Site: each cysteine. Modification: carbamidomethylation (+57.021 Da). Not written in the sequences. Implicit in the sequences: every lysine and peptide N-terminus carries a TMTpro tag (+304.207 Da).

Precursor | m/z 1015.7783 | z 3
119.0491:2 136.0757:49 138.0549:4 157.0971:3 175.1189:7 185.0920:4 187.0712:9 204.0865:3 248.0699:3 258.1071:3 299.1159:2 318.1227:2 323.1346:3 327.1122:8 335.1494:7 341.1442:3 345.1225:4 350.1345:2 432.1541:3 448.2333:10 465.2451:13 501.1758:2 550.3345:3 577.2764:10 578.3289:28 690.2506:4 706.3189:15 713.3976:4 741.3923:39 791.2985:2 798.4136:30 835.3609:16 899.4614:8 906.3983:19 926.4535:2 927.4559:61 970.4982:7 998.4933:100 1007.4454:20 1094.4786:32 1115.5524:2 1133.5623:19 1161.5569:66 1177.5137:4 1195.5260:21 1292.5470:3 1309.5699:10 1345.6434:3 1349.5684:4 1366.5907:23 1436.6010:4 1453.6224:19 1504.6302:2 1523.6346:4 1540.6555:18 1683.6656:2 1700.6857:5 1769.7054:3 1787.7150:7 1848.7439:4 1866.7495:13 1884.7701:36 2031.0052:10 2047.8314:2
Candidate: CLYGEAYPSCSSGNTSTAEEELCR
Probability: 99%
Other possibilities: none found
Elemental formula: C118[13C]7H194N32[15N]2O48S3
Monoisotopic mass: 3044.3122 Da
Share of listed intensity explained: 94%
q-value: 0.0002
Species: Rattus norvegicus
Order taken from the database: none
Matched peaks: Y immonium at 136.0757; PS-CO internal at 157.0971; y(1) at 175.1189; PS internal at 185.0920; GE internal at 187.0712; SC internal at 248.0699; GEA internal at 258.1071; y(2)-NH3 at 318.1227; PSC-H2O internal at 327.1122; y(2) at 335.1494; PSC internal at 345.1225; YGE internal at 350.1345; PSCS internal at 432.1541; y(3) at 448.2333; b(1) at 465.2451; a(2) at 550.3345; y(4) at 577.2764; b(2) at 578.3289; y(5) at 706.3189; a(3) at 713.3976; b(3) at 741.3923; b(4) at 798.4136; y(6) at 835.3609; a(5) at 899.4614; y(7) at 906.3983; b(5) at 927.4559; a(6) at 970.4982; b(6) at 998.4933; y(8) at 1007.4454; y(9) at 1094.4786; a(7) at 1133.5623; b(7) at 1161.5569; y(10)-H2O at 1177.5137; y(10) at 1195.5260; y(11)-NH3 at 1292.5470; y(11) at 1309.5699; b(9) at 1345.6434; y(12)-NH3 at 1349.5684; y(12) at 1366.5907; y(13)-NH3 at 1436.6010; y(13) at 1453.6224; y(14)-NH3 at 1523.6346; y(14) at 1540.6555; y(15)-NH3 at 1683.6656; y(15) at 1700.6857; y(16)-H2O at 1769.7054; y(16) at 1787.7150; y(17)-H2O at 1866.7495; y(17) at 1884.7701; y(18) at 2047.8314

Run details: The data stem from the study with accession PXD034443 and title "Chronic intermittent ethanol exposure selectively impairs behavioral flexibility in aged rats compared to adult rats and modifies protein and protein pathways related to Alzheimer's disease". Species: Rattus norvegicus. Sample details: material: hippocampus; time: aged (70 weeks old at start); tmt mix: ethanol gavage and water gavage rats; fraction: 14. Digestion of the proteins employed trypsin. Spectra from Q Exactive HF.